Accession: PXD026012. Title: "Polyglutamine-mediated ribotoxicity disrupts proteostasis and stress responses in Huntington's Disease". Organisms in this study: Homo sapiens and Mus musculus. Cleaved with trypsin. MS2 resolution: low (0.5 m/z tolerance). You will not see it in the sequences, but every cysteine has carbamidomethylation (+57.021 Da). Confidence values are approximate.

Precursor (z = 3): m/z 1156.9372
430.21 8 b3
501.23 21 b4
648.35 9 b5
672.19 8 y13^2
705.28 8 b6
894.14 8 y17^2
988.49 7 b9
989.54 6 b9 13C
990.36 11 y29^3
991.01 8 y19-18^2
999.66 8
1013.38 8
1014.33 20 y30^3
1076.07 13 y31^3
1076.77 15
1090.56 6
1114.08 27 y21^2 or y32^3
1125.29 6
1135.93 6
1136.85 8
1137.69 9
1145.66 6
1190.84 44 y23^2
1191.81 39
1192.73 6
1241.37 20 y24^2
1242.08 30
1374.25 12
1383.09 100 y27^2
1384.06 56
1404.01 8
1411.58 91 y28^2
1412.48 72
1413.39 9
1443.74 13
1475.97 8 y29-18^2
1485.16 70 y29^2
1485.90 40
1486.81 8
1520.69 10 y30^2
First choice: [Carbamyl]-SIWAFGPDATGPNILVDDTLPSEVDKALLGSVK
Estimated confidence: 40%
Also possible: none of these (prob. 60%)